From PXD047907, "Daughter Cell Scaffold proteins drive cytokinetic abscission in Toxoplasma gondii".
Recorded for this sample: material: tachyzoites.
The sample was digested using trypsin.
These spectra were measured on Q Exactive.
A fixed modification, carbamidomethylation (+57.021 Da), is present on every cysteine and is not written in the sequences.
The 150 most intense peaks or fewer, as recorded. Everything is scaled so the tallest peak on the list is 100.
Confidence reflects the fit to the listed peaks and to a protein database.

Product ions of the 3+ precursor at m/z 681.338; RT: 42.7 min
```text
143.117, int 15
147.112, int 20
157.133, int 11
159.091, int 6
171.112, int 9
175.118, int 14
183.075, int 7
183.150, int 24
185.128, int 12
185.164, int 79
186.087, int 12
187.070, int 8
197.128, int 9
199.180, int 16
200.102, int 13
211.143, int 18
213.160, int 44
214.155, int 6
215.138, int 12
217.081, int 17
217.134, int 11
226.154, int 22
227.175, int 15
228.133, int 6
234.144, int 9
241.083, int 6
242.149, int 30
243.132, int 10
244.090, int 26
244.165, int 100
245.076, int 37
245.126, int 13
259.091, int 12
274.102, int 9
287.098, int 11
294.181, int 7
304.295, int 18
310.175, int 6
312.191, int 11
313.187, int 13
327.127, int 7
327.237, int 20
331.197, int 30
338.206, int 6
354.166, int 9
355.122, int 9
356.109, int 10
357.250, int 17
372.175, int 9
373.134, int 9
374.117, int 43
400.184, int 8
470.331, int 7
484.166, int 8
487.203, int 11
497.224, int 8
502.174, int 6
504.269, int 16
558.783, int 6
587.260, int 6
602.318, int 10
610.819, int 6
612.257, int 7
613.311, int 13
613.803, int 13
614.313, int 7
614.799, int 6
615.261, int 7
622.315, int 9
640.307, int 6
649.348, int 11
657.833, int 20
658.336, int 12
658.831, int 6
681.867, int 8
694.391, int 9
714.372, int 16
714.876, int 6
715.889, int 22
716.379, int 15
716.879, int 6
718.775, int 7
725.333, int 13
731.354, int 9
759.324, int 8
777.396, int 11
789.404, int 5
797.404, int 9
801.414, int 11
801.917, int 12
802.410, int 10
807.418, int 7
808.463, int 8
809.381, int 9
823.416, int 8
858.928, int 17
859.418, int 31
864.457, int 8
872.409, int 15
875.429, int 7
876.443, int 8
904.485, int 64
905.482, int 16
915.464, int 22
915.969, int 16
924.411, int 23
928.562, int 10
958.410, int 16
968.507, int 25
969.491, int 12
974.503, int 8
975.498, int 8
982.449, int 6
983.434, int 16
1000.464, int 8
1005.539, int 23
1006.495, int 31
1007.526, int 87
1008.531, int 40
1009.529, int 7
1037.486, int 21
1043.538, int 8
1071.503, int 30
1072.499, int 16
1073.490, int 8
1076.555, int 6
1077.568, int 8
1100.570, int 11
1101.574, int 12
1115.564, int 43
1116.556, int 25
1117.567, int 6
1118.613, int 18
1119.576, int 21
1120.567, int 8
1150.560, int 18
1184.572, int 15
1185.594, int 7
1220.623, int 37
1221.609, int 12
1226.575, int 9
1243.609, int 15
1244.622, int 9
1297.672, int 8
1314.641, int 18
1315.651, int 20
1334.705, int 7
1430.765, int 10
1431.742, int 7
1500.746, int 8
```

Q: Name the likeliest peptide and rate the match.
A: GADEEILAQFCNSHLLPK
Conf.: confident, 99%
Runners-up: none

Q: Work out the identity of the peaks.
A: 147.112 is y1+ +K, 244.165 is y2+ +P, 357.250 is y3+ +L, 470.331 is y4+ +L, 808.463 is y7+ +NSH, 968.507 is y8+ +C, 1115.564 is y9+ +F, 1243.609 is y10+ +Q, 622.315 is y10++, 1314.641 is y11+ +A, 657.833 is y11++, 714.372 is y12++ +L, 244.090 is b3+ +GAD, 373.134 is b4+ +E, 502.174 is b5+ +E, 615.261 is b6+ +I, 226.154 is y2-H2O+, 1226.575 is y10-NH3+, 613.311 is y10-H2O++, 613.803 is y10-NH3++, 355.122 is b4-H2O+, 484.166 is b5-H2O+, 587.260 is a6+, 658.336 is y11++ isotope, 714.876 is y12++ isotope, 1244.622 is y10+ isotope, 1315.651 is y11+ isotope

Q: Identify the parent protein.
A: HEAT repeat-containing protein (TGGT1_216590, S7UM02), residues 245 to 262.

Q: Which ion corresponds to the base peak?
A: m/z 244.165, ion y2+, the last 2 residues (PK), charge 1+.

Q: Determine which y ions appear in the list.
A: y1, y2, y3, y4, y7, y8, y9, y10, y11 and y12.